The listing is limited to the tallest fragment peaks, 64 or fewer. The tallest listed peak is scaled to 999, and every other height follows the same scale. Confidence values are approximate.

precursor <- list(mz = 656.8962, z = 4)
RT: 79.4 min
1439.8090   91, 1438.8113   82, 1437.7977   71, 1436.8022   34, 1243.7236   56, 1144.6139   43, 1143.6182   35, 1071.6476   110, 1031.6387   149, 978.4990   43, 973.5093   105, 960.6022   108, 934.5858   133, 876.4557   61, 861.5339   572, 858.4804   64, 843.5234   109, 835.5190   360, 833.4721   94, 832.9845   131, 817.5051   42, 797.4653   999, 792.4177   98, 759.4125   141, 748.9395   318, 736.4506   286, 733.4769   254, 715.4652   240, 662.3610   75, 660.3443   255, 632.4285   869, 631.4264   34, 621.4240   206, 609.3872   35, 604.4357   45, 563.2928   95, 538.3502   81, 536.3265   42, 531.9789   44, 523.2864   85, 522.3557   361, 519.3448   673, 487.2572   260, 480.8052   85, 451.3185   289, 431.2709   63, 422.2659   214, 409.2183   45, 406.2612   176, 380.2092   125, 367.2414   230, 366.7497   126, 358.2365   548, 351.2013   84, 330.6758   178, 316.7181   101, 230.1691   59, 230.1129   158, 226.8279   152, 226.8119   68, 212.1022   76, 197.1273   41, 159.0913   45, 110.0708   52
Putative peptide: [TMTpro]-TLLTQVAPPGVTAHVVDVAK[TMTpro] (confident, 99%)
Modified residues: a TMTpro tag on the N-terminus and a TMTpro tag on K20
Formula: C107[13C]14H204N26[15N]4O33
Share of listed intensity explained: 66%
Backbone bonds with an ion: 16 of 19
Interpreted peaks:
* 110.0708 = imm H
* 212.1022 = TQ-H2O internal
* 230.1129 = TQ internal
* 351.2013 = PPGV internal
* 406.2612 = b1
* 409.2183 = VTAH internal
* 451.3185 = y1
* 519.3448 = b2
* 522.3557 = y2
* 523.2864 = PPGVTA internal
* 531.9789 = y13+++
* 536.3265 = y7++
* 563.2928 = PGVTAH internal
* 604.4357 = a3
* 621.4240 = y3
* 632.4285 = b3
* 715.4652 = b4-H2O
* 733.4769 = b4
* 736.4506 = y4
* 748.9395 = y12++
* 797.4653 = y13++
* 817.5051 = y5-H2O
* 832.9845 = y14++
* 835.5190 = y5
* 843.5234 = b5-H2O
* 861.5339 = b5
* 934.5858 = y6
* 960.6022 = b6
* 1031.6387 = b7
* 1071.6476 = y7
* 1243.7236 = y9

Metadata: Protein digestion was performed with trypsin. Acquired on Orbitrap Fusion Lumos.